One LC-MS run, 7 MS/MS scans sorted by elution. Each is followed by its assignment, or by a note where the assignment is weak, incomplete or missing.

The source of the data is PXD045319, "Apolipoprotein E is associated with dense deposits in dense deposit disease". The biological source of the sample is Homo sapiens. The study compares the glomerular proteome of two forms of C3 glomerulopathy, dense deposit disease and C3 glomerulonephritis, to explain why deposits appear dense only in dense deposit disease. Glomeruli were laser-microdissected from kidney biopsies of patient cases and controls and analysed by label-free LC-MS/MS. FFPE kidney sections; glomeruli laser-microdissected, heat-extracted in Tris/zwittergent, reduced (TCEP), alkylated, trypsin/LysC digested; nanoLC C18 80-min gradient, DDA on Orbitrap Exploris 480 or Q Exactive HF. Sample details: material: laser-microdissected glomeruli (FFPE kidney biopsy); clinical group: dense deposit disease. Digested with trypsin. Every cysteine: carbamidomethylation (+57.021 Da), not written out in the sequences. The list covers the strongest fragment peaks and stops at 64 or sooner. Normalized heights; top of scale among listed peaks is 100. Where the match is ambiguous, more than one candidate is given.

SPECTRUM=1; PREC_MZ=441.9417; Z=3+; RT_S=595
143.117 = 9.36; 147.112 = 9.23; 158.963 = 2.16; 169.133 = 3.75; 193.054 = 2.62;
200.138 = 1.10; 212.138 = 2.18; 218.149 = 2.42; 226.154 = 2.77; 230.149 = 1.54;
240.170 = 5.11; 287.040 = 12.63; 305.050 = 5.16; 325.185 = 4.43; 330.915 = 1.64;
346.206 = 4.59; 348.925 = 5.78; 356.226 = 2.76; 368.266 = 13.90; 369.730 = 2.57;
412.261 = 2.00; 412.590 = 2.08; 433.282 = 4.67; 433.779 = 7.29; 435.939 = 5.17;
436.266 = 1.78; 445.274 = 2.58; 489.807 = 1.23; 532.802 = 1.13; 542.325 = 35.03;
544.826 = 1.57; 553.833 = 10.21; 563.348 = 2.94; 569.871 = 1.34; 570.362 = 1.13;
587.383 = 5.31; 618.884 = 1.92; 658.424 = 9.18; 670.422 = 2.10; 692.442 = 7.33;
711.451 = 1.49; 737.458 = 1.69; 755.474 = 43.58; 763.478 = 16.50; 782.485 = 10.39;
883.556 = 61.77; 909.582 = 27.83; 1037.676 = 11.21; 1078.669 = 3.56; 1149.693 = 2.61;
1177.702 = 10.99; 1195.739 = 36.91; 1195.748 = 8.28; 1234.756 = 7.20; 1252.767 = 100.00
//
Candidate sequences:
* AGGTKPK(me)KPVGAAK	85%
* other	15%
Monoisotopic mass: 1322.8034 Da
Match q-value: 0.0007
Source protein: Histone H1.2 (H1-2, P16403)
Residues the ladder does not order: P6-K7, G11-A12
Fragment assignments: 147.112 -> y_1; 200.138 -> y_2-H2O; 212.138 -> TK-H2O internal; 218.149 -> y_2; 226.154 -> KP internal; 230.149 -> TK internal; 240.170 -> PK(me) internal; 325.185 -> PVGA internal; 346.206 -> y_4; 368.266 -> KPK(me) internal; 435.939 -> p-H2O+++; 436.266 -> p-NH3+++; 445.274 -> y_5; 489.807 -> b_10++; 542.325 -> y_6; 544.826 -> b_12-H2O++; 553.833 -> b_12++; 569.871 -> y_11++; 670.422 -> y_7; 782.485 -> b_8; 909.582 -> y_9; 1037.676 -> y_10; 1177.702 -> b_13; 1195.748 -> y_12; 1234.756 -> y_13-H2O; 1252.767 -> y_13

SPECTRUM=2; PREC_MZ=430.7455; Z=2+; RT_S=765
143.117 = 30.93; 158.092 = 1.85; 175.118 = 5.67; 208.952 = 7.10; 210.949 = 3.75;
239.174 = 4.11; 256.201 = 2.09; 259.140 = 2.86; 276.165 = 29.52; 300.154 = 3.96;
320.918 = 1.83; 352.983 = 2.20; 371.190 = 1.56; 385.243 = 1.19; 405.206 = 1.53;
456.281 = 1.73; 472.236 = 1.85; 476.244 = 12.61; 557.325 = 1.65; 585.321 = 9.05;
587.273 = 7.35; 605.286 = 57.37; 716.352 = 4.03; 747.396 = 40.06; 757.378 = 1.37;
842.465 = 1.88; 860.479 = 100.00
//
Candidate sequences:
* LK(me)EAETR	90%
Monoisotopic mass: 859.4763 Da
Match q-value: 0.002
Residues the ladder does not order: none
Fragment assignments: 158.092 -> y_1-NH3; 175.118 -> y_1; 239.174 -> b_2-NH3; 256.201 -> b_2; 259.140 -> y_2-NH3; 276.165 -> y_2; 385.243 -> b_3; 405.206 -> y_3; 456.281 -> b_4; 472.236 -> K(me)EAE internal; 476.244 -> y_4; 557.325 -> a_5; 585.321 -> b_5; 587.273 -> y_5-H2O; 605.286 -> y_5; 747.396 -> y_6; 860.479 -> p

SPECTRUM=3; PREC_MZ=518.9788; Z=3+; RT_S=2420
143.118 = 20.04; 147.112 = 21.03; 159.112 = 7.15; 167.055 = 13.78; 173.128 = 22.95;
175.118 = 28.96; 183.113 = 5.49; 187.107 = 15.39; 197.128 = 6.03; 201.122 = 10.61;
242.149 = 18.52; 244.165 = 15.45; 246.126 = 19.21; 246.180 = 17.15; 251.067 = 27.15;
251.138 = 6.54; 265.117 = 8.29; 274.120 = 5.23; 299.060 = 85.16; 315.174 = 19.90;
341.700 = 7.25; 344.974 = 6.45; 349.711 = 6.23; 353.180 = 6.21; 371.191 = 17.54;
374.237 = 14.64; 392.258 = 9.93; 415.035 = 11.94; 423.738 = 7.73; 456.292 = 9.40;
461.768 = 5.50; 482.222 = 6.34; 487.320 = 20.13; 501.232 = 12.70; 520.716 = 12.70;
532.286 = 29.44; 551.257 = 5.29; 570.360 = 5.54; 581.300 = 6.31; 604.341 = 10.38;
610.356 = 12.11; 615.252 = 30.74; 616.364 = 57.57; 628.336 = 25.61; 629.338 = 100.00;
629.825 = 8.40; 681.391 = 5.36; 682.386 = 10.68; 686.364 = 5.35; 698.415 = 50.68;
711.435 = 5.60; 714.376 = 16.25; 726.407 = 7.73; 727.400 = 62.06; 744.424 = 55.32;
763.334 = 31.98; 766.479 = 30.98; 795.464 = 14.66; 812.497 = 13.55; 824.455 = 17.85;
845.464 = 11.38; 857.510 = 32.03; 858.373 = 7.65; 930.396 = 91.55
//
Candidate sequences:
* K(me)KVEAQLQELQVK	80%
* KK(me)VEAQLQELQVK	5%
* other	15%
Source protein: Myosin-9 (MYH9, P35579)
Fragment assignments under the best match: 147.112 -> y_1; 244.165 -> y_4++; 246.180 -> y_2; 349.711 -> b_6++; 353.180 -> LQE-H2O internal; 371.191 -> LQE internal; 374.237 -> y_3; 461.768 -> b_8-NH3++; 487.320 -> y_4; 570.360 -> b_5; 616.364 -> y_5; 681.391 -> b_6-NH3; 698.415 -> b_6; 726.407 -> y_6-H2O; 727.400 -> y_6-NH3; 744.424 -> y_6; 857.510 -> y_7

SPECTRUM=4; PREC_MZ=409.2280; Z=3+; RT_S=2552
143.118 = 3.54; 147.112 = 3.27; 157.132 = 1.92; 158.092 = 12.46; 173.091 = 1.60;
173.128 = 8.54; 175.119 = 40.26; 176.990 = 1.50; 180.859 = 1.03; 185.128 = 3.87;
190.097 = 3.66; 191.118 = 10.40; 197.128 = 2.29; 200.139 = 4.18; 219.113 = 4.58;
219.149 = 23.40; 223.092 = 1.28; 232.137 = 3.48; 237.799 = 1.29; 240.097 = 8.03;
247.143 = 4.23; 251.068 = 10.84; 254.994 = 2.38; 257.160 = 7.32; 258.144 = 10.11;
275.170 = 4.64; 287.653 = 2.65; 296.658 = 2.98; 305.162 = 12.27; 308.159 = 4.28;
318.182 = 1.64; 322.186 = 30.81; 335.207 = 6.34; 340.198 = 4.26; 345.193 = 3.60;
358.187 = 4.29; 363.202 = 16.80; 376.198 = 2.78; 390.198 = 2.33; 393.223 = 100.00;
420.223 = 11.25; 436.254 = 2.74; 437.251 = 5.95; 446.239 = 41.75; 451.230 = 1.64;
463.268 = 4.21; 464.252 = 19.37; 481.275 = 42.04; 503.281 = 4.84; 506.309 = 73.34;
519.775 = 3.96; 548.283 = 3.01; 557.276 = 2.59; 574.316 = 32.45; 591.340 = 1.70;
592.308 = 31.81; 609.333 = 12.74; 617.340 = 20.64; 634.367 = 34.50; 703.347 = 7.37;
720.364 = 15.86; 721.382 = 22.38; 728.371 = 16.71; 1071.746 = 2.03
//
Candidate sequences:
* K(me)GYTQQLAFR	90%
Monoisotopic mass: 1224.6615 Da
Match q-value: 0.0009
Residues the ladder does not order: K1-G2
Fragment assignments: 157.132 -> LA-CO internal; 158.092 -> y_1-NH3; 175.119 -> y_1; 185.128 -> LA internal; 191.118 -> AF-CO internal; 200.139 -> b_2; 219.113 -> AF internal; 287.653 -> b_5-H2O++; 296.658 -> b_5++; 305.162 -> y_2-NH3; 322.186 -> y_2; 335.207 -> a_3; 345.193 -> b_3-H2O; 363.202 -> b_3; 376.198 -> y_3-NH3; 393.223 -> y_3; 436.254 -> a_4; 446.239 -> b_4-H2O; 464.252 -> b_4; 506.309 -> y_4; 592.308 -> b_5; 617.340 -> y_5-NH3; 634.367 -> y_5; 703.347 -> b_6-NH3; 720.364 -> b_6

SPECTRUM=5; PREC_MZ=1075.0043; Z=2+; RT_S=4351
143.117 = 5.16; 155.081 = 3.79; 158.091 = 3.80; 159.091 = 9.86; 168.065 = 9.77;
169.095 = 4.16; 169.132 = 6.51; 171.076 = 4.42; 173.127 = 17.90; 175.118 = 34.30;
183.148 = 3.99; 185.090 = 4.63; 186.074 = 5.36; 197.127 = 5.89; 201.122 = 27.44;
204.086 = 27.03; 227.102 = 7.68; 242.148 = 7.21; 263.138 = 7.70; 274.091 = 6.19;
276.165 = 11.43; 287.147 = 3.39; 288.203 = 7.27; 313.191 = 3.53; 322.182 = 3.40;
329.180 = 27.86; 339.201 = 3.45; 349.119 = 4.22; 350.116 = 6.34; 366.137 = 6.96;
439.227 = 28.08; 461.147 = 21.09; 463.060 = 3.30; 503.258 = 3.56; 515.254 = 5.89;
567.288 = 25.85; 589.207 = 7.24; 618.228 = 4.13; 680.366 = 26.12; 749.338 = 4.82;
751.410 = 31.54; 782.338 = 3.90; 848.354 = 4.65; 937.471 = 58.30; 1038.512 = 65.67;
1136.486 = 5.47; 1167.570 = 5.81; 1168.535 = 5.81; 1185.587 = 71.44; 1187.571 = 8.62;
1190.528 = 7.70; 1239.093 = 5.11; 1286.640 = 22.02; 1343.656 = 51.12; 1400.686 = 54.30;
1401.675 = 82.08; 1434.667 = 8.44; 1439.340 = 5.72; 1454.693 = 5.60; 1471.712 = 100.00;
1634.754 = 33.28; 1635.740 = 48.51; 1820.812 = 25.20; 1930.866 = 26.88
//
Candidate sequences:
* SLQWM(diox)AGGTFTGEALQYTR	90%
Monoisotopic mass: 2147.9946 Da
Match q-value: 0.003
Source protein: Collagen alpha-1(VI) chain (COL6A1, P12109)
Residues the ladder does not order: S1-L2, G12-E13
Fragment assignments: 158.091 -> y_1-NH3; 159.091 -> imm. W; 173.127 -> a_2; 175.118 -> y_1; 201.122 -> b_2; 242.148 -> LQ internal; 276.165 -> y_2; 329.180 -> b_3; 349.119 -> M(diox)AGG internal; 350.116 -> WM(diox) internal; 439.227 -> y_3; 515.254 -> b_4; 567.288 -> y_4; 680.366 -> y_5; 749.338 -> b_6; 751.410 -> y_6; 937.471 -> y_8; 1038.512 -> y_9; 1167.570 -> y_10-H2O; 1185.587 -> y_10; 1286.640 -> y_11; 1343.656 -> y_12; 1400.686 -> y_13; 1454.693 -> y_14-NH3; 1471.712 -> y_14; 1634.754 -> y_15; 1820.812 -> y_16; 1930.866 -> y_17-H2O

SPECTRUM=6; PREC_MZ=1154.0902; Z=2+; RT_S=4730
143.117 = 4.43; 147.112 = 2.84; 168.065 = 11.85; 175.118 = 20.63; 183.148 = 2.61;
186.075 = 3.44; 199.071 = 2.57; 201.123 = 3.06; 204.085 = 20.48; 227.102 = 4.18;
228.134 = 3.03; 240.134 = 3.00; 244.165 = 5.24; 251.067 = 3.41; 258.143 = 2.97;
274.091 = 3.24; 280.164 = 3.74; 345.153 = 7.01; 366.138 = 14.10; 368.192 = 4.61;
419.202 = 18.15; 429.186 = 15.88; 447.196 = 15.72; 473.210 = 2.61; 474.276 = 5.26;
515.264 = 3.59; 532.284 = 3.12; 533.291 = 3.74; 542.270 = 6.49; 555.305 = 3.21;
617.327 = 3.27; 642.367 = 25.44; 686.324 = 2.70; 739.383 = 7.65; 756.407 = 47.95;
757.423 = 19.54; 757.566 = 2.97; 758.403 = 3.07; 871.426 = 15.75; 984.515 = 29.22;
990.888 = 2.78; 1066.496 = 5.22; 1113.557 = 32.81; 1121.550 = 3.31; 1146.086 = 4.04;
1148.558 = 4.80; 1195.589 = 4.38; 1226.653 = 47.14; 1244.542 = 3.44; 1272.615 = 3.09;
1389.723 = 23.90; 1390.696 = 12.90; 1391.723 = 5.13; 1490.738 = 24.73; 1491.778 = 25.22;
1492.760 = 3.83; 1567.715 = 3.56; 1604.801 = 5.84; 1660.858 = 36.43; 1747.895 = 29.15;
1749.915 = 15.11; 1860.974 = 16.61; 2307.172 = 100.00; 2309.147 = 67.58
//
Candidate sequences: no peptide assigned

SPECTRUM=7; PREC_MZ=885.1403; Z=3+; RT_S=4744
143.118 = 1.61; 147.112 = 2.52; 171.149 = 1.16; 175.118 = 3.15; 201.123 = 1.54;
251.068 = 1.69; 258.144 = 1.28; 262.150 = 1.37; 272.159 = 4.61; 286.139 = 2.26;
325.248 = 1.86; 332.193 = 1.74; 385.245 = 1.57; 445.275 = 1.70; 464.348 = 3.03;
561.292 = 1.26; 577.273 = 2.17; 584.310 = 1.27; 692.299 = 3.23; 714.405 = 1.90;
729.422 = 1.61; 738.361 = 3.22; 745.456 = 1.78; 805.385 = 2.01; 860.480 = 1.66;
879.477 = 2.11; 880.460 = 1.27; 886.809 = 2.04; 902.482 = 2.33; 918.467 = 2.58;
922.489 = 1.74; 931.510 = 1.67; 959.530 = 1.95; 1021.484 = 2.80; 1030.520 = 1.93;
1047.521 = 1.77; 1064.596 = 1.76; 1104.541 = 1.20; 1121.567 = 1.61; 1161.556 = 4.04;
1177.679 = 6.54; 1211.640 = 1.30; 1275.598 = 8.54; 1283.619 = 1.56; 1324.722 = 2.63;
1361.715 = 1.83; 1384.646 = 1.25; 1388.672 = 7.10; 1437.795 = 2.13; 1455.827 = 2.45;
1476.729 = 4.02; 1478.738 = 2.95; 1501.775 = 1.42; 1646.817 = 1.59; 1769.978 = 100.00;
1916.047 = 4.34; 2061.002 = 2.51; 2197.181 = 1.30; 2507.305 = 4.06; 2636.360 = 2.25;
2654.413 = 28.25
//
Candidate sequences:
* NRDVVLTTTFVDDIK(me)ALPTTYEK	40%
* other	60%
Fragment assignments: 147.112 -> y_1; 258.144 -> y_2-H2O; 584.310 -> b_5; 738.361 -> y_6; 879.477 -> p-NH3+++; 922.489 -> y_8; 1064.596 -> y_9; 1177.679 -> y_10; 1361.715 -> b_12; 1476.729 -> b_13; 1916.047 -> b_17; 2197.181 -> b_20-H2O; 2507.305 -> b_22